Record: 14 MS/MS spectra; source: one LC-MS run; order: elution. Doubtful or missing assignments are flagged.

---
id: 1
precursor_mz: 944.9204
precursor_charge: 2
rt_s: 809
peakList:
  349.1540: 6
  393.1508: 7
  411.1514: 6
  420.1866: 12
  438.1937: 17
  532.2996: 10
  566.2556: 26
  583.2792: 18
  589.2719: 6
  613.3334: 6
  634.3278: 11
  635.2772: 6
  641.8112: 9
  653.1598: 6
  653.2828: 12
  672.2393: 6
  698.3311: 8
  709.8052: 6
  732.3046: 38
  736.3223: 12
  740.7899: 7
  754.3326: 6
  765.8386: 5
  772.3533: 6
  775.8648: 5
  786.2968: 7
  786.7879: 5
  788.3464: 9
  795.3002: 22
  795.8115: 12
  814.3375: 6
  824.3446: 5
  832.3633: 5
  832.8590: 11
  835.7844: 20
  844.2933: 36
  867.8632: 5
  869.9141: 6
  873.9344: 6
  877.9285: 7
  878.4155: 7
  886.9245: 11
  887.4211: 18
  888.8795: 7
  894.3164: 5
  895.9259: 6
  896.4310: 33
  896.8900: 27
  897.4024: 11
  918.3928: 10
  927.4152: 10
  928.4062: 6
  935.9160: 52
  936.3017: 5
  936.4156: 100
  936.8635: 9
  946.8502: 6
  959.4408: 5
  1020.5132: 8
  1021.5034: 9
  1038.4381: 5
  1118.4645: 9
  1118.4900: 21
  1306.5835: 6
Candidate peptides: {"QPASAQSTPSTTPHSS(ph)PK": "low, 40%", "QPASAQSTPSTTPHS(ph)SPK": "very low, 15%", "other": "low, 45%"}
The doubt is over which residue is modified.
Precursor neutral mass: 1887.826 Da
Ion assignments, assuming the first: 732.3046 is y(6), 1118.4900 is y(10), 1306.5835 is y(12), 832.3633 is y(16)++, 583.2792 is b(6), 393.1508 is y(3)-H2O, 634.3278 is y(6)-H3PO4, 1020.5132 is y(10)-H3PO4, 788.3464 is y(15)-NH3++, 438.1937 is b(5)-NH3, 566.2556 is b(6)-NH3, 653.2828 is b(7)-NH3, 754.3326 is b(8)-NH3, 814.3375 is b(16)-H2O++, 895.9259 is precursor-H3PO4++, 935.9160 is precursor-H2O++, 936.4156 is precursor-NH3++

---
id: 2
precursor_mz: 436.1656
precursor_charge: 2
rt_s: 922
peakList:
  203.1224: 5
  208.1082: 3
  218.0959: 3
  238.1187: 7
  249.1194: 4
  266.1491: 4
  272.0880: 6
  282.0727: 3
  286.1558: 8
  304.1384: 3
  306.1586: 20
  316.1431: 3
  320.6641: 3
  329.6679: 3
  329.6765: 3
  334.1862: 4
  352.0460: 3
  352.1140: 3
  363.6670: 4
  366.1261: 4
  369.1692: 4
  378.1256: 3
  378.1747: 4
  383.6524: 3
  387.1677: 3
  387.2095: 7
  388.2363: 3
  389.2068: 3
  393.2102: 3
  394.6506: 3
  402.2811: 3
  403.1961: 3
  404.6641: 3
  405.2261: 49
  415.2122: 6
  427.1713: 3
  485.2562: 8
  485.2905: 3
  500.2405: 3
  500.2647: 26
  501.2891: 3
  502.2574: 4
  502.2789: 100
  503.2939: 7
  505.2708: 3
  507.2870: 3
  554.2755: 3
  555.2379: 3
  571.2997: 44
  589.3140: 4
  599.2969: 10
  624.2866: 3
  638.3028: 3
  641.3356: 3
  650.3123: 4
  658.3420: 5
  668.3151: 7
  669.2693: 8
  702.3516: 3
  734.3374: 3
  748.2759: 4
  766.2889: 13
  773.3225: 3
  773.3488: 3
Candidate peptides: {"DSS(ph)PVMR": "fairly high, 90%", "DS(ph)SPVMR": "very low, 5%"}
The doubt is over which residue is modified.
Mods: phosphorylation on S3 | Mass error: -16.1 ppm | Bond coverage: 4 of 6 | Precursor neutral mass: 870.317 Da
Ion assignments, assuming the first: 306.1586 is y(2), 405.2261 is y(3), 502.2789 is y(4), 669.2693 is y(5), 485.2562 is y(4)-NH3, 571.2997 is y(5)-H3PO4, 286.1558 is y(5)-H3PO4++, 658.3420 is y(6)-H3PO4, 329.6679 is y(6)-H3PO4++, 272.0880 is b(3)-H3PO4, 427.1713 is precursor-H2O++

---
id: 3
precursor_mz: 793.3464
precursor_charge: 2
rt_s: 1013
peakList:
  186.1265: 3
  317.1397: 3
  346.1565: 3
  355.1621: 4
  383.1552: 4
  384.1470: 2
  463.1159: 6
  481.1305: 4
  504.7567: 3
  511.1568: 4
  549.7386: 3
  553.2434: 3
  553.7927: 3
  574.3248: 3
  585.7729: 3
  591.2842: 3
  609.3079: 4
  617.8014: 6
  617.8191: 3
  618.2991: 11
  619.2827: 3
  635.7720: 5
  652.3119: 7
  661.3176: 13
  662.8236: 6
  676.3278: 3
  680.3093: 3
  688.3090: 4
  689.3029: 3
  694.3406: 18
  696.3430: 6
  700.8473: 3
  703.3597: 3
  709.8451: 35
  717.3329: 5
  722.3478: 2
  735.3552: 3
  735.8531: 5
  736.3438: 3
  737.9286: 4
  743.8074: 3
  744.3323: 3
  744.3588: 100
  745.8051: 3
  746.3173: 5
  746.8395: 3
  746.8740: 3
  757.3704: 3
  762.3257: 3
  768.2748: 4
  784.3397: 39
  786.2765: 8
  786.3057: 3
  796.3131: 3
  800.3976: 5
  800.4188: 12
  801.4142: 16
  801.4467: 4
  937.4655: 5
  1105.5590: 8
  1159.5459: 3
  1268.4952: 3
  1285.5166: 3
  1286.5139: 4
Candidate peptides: {"S(ph)PSEPAHPEATTPGK": "high, 99%"}
Mods: phosphorylation on S1 | Mass error: -2.4 ppm | Bond coverage: 10 of 14 | Precursor neutral mass: 1584.678 Da
Ion assignments: 574.3248 is y(6), 703.3597 is y(7), 800.4188 is y(8), 937.4655 is y(9), 504.7567 is y(10)++, 1105.5590 is y(11), 617.8014 is y(12)++, 661.3176 is y(13)++, 709.8451 is y(14)++, 481.1305 is b(4), 786.2765 is b(7), 1285.5166 is b(12), 652.3119 is y(13)-H2O++, 700.8473 is y(14)-H2O++, 383.1552 is b(4)-H3PO4, 463.1159 is b(4)-H2O, 688.3090 is b(7)-H3PO4, 768.2748 is b(7)-H2O, 744.3588 is precursor-H3PO4++, 784.3397 is precursor-H2O++, 619.2827 is int PSEPAH, 1286.5139 is b(12) isotope

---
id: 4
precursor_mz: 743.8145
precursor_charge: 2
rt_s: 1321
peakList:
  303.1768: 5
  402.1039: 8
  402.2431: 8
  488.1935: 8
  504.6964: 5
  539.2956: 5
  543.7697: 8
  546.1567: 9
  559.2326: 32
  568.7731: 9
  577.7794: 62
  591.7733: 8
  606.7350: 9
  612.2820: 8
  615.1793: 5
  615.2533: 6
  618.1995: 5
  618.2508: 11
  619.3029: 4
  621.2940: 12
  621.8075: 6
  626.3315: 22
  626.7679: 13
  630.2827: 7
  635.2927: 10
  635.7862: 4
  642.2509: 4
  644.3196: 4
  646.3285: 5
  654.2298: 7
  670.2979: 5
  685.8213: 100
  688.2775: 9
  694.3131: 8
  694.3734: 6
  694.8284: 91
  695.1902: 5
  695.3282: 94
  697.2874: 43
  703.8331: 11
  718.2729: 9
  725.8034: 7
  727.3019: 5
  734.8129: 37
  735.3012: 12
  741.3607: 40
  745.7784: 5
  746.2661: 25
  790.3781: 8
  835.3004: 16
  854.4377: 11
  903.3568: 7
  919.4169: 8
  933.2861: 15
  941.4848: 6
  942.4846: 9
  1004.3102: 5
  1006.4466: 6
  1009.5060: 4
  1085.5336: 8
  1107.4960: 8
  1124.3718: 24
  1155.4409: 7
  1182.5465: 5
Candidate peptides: {"FSS(ph)GSSIDSHVQR": "fairly high, 95%"}
Mods: phosphorylation on S3 | Mass error: -7.1 ppm | Bond coverage: 9 of 12 | Precursor neutral mass: 1485.614 Da
Ion assignments: 303.1768 is y(2), 402.2431 is y(3), 539.2956 is y(4), 626.3315 is y(5), 741.3607 is y(6), 854.4377 is y(7), 941.4848 is y(8), 1085.5336 is y(10), 626.7679 is y(11)++, 402.1039 is b(3), 546.1567 is b(5), 746.2661 is b(7), 577.7794 is y(11)-H3PO4++, 618.2508 is y(11)-NH3++, 621.2940 is y(12)-H3PO4++, 615.1793 is b(6)-H2O, 718.2729 is a(7), 694.8284 is precursor-H3PO4++, 734.8129 is precursor-H2O++, 735.3012 is precursor-NH3++, 695.3282 is precursor-H3PO4++ isotope

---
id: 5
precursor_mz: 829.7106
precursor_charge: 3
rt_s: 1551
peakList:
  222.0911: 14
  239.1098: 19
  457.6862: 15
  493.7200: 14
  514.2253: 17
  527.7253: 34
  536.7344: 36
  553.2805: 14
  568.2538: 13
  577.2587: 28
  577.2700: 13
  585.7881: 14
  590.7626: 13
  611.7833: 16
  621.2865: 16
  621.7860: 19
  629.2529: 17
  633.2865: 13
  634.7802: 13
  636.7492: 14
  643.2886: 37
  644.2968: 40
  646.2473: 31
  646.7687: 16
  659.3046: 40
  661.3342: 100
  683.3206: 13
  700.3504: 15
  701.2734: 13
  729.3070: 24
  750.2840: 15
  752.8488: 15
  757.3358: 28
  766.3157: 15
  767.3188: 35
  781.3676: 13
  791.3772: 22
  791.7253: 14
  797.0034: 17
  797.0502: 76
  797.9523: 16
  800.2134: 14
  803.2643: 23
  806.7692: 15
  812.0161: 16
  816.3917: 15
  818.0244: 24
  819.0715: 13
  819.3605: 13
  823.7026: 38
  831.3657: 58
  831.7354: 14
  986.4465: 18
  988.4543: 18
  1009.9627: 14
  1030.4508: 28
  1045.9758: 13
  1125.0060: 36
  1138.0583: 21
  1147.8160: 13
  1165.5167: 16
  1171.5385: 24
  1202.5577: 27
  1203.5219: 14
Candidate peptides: {"THSAASSSQGASVNPEPLHS(ph)SLDK": "low, 45%", "THSAASSSQGASVNPEPLHSS(ph)LDK": "low, 45%"}
The doubt is over which residue is modified.
Precursor neutral mass: 2486.110 Da
Ion assignments, assuming the first: 629.2529 is y(5), 766.3157 is y(6), 1202.5577 is y(10), 1045.9758 is y(20)++, 1125.0060 is y(22)++, 239.1098 is b(2), 729.3070 is b(8), 536.7344 is b(12)++, 1171.5385 is b(13), 643.2886 is b(14)++, 527.7253 is b(12)-H2O++, 577.2700 is b(13)-H2O++, 634.7802 is b(14)-NH3++, 797.0502 is precursor-H3PO4+++, 823.7026 is precursor-H2O+++

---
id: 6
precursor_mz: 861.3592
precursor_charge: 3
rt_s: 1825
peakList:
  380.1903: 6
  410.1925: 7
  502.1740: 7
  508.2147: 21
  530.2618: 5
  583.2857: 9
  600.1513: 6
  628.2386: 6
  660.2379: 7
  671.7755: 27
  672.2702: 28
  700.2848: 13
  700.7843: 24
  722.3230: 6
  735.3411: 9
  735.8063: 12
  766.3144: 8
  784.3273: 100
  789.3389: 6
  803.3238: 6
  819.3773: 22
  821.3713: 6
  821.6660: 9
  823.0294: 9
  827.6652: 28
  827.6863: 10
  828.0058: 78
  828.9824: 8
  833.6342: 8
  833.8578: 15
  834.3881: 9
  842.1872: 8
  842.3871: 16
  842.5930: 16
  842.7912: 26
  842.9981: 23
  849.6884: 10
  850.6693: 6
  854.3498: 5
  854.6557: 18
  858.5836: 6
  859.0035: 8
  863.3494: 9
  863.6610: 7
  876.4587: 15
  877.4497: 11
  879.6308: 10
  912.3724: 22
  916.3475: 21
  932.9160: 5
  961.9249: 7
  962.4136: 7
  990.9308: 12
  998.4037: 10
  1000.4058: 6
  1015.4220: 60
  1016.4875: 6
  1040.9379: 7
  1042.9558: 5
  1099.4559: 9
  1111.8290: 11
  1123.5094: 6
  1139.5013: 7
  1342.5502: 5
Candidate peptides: {"QENC(cam)GAQQVPAGPGTST(ph)PPSS(ph)PVR": "low, 55%", "QENC(cam)GAQQVPAGPGTS(ph)TPPSS(ph)PVR": "very low, 15%", "QENC(cam)GAQQVPAGPGTST(ph)PPS(ph)SPVR": "very low, 10%", "other": "very low, 20%"}
The doubt is over which residue is modified.
Precursor neutral mass: 2581.056 Da
Ion assignments, assuming the first: 722.3230 is y(6), 819.3773 is y(7), 410.1925 is y(7)++, 1000.4058 is y(8), 1342.5502 is y(12), 671.7755 is y(12)++, 700.2848 is y(13)++, 735.8063 is y(14)++, 784.3273 is y(15)++, 833.8578 is y(16)++, 961.9249 is y(18)++, 660.2379 is b(6), 916.3475 is b(8), 1015.4220 is b(9), 735.3411 is y(15)-H3PO4++, 998.4037 is b(9)-NH3, 380.1903 is int PAGPG

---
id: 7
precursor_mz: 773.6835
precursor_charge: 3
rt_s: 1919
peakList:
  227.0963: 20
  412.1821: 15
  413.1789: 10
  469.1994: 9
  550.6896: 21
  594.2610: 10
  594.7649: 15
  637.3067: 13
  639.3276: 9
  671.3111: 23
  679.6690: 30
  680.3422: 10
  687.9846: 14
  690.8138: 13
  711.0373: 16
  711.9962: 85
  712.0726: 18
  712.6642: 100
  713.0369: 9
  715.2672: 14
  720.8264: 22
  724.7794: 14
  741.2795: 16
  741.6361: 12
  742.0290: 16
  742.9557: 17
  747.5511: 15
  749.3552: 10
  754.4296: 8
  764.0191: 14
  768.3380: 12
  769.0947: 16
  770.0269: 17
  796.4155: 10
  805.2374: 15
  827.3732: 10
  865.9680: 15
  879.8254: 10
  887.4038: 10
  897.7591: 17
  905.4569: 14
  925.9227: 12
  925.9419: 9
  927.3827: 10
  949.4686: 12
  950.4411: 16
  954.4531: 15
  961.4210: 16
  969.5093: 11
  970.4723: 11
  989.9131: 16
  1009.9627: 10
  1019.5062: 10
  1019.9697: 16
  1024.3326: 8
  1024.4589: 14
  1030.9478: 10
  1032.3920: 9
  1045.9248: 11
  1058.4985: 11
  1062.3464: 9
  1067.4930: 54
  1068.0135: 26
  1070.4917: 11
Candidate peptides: {"GQPEGPLPSSS(ph)PRS(ph)PSGLRPR": "very low, 30%", "GQPEGPLPSSSPRS(ph)PS(ph)GLRPR": "very low, 15%", "GQPEGPLPSSS(ph)PRSPS(ph)GLRPR": "very low, 15%", "GQPEGPLPS(ph)SSPRS(ph)PSGLRPR": "very low, 10%", "other": "very low, 30%"}
The doubt is over which residue is modified.
Precursor neutral mass: 2318.029 Da
Ion assignments, assuming the first: 949.4686 is y(8), 925.9419 is y(16)++, 954.4531 is y(17)++, 1067.4930 is y(19)++, 711.9962 is y(19)+++, 412.1821 is b(4), 469.1994 is b(5), 950.4411 is b(10), 1024.4589 is b(19)++, 905.4569 is y(17)-H3PO4++, 1009.9627 is y(18)-H2O++, 1058.4985 is y(19)-H2O++

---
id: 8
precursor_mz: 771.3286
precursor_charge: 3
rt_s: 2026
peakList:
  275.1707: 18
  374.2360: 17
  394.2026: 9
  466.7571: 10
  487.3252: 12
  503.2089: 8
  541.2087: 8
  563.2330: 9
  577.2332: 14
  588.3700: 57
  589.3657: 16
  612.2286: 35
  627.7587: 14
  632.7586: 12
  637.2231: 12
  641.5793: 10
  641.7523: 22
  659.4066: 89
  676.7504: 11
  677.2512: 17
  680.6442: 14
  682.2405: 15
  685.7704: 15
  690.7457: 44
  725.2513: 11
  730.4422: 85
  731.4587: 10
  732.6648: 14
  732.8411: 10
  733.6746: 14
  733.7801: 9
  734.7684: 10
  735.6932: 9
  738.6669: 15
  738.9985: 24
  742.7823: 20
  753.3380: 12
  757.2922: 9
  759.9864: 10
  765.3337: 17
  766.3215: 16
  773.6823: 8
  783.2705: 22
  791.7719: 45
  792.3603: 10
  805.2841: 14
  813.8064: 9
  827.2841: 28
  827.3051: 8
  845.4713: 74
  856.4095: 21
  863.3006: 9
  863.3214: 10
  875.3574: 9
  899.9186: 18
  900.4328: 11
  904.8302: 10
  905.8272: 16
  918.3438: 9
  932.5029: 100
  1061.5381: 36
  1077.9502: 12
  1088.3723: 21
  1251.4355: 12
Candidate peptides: {"TGS(ph)TSSKEDDYESDAATIVQK": "very low, 35%", "T(ph)GSTSSKEDDYESDAATIVQK": "very low, 30%", "TGSTS(ph)SKEDDYESDAATIVQK": "very low, 15%", "TGST(ph)SSKEDDYESDAATIVQK": "very low, 15%"}
The doubt is over which residue is modified.
Precursor neutral mass: 2310.964 Da
Ion assignments, assuming the first: 275.1707 is y(2), 374.2360 is y(3), 487.3252 is y(4), 588.3700 is y(5), 659.4066 is y(6), 730.4422 is y(7), 845.4713 is y(8), 932.5029 is y(9), 466.7571 is y(9)++, 1061.5381 is y(10), 792.3603 is y(14)++, 856.4095 is y(15)++, 899.9186 is y(16)++, 1088.3723 is b(10), 1251.4355 is b(11), 690.7457 is b(12)++, 791.7719 is b(14)++, 827.2841 is b(15)++, 503.2089 is b(6)-H3PO4, 577.2332 is b(11)-H3PO4++, 641.7523 is b(12)-H3PO4++, 682.2405 is b(12)-NH3++, 725.2513 is b(13)-H2O++, 742.7823 is b(14)-H3PO4++, 783.2705 is b(14)-NH3++, 904.8302 is b(17)-NH3++, 738.6669 is precursor-H3PO4+++, 765.3337 is precursor-H2O+++, 738.9985 is precursor-H3PO4+++ isotope

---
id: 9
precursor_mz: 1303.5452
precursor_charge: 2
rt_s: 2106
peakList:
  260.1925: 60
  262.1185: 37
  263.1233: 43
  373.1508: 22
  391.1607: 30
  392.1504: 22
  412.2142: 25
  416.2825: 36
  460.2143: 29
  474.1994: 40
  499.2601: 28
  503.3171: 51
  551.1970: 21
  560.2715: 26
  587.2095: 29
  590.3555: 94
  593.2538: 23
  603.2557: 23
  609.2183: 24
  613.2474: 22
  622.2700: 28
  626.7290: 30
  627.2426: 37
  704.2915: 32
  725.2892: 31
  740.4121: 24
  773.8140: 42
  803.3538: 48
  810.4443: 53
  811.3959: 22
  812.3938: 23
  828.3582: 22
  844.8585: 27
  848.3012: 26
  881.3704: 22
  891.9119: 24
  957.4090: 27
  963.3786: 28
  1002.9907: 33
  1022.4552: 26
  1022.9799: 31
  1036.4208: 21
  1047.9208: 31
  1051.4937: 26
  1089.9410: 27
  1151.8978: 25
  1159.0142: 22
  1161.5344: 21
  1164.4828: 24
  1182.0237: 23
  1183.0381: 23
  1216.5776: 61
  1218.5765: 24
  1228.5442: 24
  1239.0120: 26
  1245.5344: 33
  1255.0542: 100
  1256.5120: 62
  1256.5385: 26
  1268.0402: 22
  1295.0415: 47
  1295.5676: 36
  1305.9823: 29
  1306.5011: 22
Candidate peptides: {"NFETTQVC(cam)NES(ph)PHGDGYSSGVIK": "high, 99%"}
Mods: carbamidomethylation on C8 and phosphorylation on S11 | Mass error: -1.3 ppm | Bond coverage: 10 of 22 | Precursor neutral mass: 2605.076 Da
Ion assignments: 260.1925 is y(2), 416.2825 is y(4), 503.3171 is y(5), 590.3555 is y(6), 810.4443 is y(8), 560.2715 is y(11)++, 1216.5776 is y(12), 262.1185 is b(2), 391.1607 is b(3), 593.2538 is b(5), 844.8585 is y(16)-H3PO4++, 1164.4828 is y(21)-NH3++, 373.1508 is b(3)-H2O, 474.1994 is b(4)-H2O, 704.2915 is b(6)-NH3, 803.3538 is b(7)-NH3, 963.3786 is b(8)-NH3, 1295.0415 is precursor-NH3++

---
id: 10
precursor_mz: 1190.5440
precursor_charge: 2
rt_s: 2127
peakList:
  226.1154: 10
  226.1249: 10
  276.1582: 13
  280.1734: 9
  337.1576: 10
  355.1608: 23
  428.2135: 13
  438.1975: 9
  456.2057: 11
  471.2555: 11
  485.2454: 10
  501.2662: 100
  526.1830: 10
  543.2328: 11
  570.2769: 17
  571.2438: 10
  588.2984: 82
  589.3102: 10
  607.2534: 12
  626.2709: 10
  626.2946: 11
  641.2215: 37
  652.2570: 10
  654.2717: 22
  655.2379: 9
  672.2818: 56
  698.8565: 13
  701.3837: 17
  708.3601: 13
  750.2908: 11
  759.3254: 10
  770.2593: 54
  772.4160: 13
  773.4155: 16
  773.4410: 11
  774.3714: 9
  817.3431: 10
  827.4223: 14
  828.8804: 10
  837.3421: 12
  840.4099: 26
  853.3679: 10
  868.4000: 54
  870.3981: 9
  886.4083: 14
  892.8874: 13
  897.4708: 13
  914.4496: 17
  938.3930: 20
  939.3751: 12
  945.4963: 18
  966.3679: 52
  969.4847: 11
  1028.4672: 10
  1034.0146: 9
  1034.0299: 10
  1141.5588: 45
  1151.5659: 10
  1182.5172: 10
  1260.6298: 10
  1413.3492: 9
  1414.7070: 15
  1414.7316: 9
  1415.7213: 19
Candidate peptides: {"T(ph)DKTDEPVPGASSATAALSPQEK": "medium, 65%", "TDKT(ph)DEPVPGASSATAALSPQEK": "very low, 25%"}
The doubt is over which residue is modified.
Precursor neutral mass: 2379.073 Da
Ion assignments, assuming the first: 276.1582 is y(2), 501.2662 is y(4), 588.2984 is y(5), 701.3837 is y(6), 772.4160 is y(7), 1260.6298 is y(13), 1414.7070 is y(15), 526.1830 is b(4), 641.2215 is b(5), 770.2593 is b(6), 966.3679 is b(8), 570.2769 is y(5)-H2O, 698.8565 is y(15)-H2O++, 969.4847 is y(20)-H2O++, 1034.0146 is y(21)-NH3++, 428.2135 is b(4)-H3PO4, 543.2328 is b(5)-H3PO4, 672.2818 is b(6)-H3PO4, 868.4000 is b(8)-H3PO4, 1141.5588 is precursor-H3PO4++, 355.1608 is int PQE, 1415.7213 is y(15) isotope

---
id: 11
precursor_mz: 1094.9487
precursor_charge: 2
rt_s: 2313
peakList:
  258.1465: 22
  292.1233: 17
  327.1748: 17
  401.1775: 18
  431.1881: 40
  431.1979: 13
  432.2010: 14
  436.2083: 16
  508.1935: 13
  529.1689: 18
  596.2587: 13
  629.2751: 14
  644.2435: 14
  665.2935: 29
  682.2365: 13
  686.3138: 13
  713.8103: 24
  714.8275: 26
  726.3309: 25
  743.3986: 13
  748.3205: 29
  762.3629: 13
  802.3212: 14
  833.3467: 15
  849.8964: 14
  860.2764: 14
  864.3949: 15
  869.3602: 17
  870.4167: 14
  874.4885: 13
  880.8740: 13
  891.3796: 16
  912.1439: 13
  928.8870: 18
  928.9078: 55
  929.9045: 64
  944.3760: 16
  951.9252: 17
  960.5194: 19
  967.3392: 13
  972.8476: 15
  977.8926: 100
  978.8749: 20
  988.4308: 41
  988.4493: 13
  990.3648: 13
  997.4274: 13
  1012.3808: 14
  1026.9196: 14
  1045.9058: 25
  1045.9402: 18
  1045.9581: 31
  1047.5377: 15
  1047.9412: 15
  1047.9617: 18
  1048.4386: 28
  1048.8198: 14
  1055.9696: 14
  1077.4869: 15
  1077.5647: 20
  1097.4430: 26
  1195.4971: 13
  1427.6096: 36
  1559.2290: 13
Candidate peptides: {"AYPTYS(ph)PPEDPEEEEVEK": "fairly high, 90%"}
Mods: phosphorylation on S6 | Mass error: +2.5 ppm | Bond coverage: 6 of 17 | Precursor neutral mass: 2187.883 Da
Ion assignments: 762.3629 is y(6), 891.3796 is y(7), 988.4493 is y(8), 665.2935 is y(11)++, 713.8103 is y(12)++, 977.8926 is y(16)++, 258.1465 is y(2)-H2O, 748.3205 is y(13)-H3PO4++, 928.9078 is y(16)-H3PO4++, 1045.9581 is precursor-H3PO4++, 529.1689 is int PTYS(ph)

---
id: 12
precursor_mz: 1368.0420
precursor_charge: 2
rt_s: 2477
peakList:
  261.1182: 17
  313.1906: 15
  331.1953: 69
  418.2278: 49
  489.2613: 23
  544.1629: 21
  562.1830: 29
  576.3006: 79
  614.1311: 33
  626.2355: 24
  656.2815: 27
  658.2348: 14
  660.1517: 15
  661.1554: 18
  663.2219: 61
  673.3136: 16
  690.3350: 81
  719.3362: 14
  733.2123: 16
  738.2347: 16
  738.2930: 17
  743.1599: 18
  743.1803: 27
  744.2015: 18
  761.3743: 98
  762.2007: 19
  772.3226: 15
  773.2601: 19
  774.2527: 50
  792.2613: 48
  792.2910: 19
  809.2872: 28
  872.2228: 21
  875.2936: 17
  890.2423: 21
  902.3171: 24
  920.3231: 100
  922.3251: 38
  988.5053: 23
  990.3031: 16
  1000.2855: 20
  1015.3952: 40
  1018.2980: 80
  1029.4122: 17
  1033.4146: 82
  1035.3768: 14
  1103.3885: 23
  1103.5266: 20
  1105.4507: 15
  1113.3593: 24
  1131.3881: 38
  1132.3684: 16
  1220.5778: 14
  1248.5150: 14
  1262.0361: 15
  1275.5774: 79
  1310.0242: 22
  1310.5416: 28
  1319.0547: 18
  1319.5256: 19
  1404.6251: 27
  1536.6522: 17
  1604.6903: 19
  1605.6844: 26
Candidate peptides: {"FDDS(ph)DTEQIAEEGDDNLANSASPSK": "fairly high, 90%", "FDDSDT(ph)EQIAEEGDDNLANSASPSK": "very low, 5%"}
The doubt is over which residue is modified.
Mods: phosphorylation on S4 | Mass error: -2.6 ppm | Bond coverage: 14 of 24 | Precursor neutral mass: 2734.069 Da
Ion assignments, assuming the first: 331.1953 is y(3), 418.2278 is y(4), 489.2613 is y(5), 576.3006 is y(6), 690.3350 is y(7), 761.3743 is y(8), 988.5053 is y(10), 1103.5266 is y(11), 1275.5774 is y(13), 1404.6251 is y(14), 1604.6903 is y(16), 660.1517 is b(5), 890.2423 is b(7), 1018.2980 is b(8), 1131.3881 is b(9), 313.1906 is y(3)-H2O, 673.3136 is y(7)-NH3, 562.1830 is b(5)-H3PO4, 663.2219 is b(6)-H3PO4, 743.1803 is b(6)-H2O, 792.2613 is b(7)-H3PO4, 872.2228 is b(7)-H2O, 920.3231 is b(8)-H3PO4, 1000.2855 is b(8)-H2O, 1033.4146 is b(9)-H3PO4, 1113.3593 is b(9)-H2O, 990.3031 is a(8), 1103.3885 is a(9), 1319.0547 is precursor-H3PO4++, 1605.6844 is y(16) isotope

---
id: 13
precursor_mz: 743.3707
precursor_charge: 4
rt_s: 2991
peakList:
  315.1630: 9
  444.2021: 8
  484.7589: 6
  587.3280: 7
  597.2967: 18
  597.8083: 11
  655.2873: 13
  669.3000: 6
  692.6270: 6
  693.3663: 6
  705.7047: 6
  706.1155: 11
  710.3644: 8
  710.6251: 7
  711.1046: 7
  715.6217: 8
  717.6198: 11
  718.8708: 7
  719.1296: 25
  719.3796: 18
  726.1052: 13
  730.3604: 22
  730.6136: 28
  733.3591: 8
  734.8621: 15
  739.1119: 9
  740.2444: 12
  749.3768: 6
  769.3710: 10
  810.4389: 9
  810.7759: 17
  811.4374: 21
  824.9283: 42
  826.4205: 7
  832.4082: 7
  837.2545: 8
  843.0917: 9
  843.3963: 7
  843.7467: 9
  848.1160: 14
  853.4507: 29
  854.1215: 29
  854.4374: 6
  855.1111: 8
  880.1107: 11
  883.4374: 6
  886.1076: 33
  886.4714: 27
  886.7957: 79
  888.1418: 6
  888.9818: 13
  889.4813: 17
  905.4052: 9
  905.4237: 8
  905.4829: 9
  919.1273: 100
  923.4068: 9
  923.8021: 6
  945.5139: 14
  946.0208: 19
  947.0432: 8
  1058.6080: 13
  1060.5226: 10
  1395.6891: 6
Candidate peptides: {"SQVET(ph)DDLILKPGVVHVIDVDRGEEK": "medium, 65%", "S(ph)QVETDDLILKPGVVHVIDVDRGEEK": "very low, 25%"}
The doubt is over which residue is modified.
Precursor neutral mass: 2969.454 Da
Ion assignments, assuming the first: 832.4082 is y(7), 1060.5226 is y(9), 1395.6891 is y(12), 824.9283 is y(15)++, 888.9818 is y(16)++, 945.5139 is y(17)++, 1058.6080 is y(19)++, 843.0917 is y(22)+++, 886.1076 is y(23)+++, 919.1273 is y(24)+++, 315.1630 is b(3), 444.2021 is b(4), 740.2444 is b(6), 837.2545 is b(7)-H2O, 718.8708 is precursor-H3PO4++++, 739.1119 is precursor-NH3++++, 889.4813 is y(16)++ isotope, 946.0208 is y(17)++ isotope

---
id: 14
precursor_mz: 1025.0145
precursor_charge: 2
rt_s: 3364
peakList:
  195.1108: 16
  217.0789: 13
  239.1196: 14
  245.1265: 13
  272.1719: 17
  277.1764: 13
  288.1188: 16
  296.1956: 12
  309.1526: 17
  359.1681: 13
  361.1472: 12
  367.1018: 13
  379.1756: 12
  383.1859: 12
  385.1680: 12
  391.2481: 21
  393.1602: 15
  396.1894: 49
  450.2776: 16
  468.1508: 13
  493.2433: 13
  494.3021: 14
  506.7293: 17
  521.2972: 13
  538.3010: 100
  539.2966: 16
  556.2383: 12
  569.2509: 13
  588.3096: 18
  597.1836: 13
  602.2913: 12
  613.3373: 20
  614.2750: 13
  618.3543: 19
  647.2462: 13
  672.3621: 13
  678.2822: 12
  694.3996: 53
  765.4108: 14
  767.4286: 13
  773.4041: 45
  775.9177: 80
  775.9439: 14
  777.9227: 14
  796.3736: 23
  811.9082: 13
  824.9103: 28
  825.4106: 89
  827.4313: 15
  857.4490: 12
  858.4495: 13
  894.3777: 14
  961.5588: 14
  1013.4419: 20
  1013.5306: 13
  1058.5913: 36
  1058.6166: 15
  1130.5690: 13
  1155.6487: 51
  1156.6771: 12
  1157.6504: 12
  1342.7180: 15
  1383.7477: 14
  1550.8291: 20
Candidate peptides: {"ATDIPASAS(ph)PPPVAGVPFFK": "low, 50%", "ATDIPAS(ph)ASPPPVAGVPFFK": "very low, 35%"}
The doubt is over which residue is modified.
Precursor neutral mass: 2048.014 Da
Ion assignments, assuming the first: 538.3010 is y(4), 694.3996 is y(6), 961.5588 is y(9), 1058.5913 is y(10), 1155.6487 is y(11), 824.9103 is y(16)++, 288.1188 is b(3), 894.3777 is b(9), 521.2972 is y(10)-NH3++, 1550.8291 is y(16)-H3PO4, 775.9177 is y(16)-H3PO4++, 383.1859 is b(4)-H2O, 796.3736 is b(9)-H3PO4

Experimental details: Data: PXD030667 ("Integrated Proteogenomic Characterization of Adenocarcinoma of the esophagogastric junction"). Material from Homo sapiens was analysed. The digesting enzyme was trypsin. Acquisition was done on autoflex.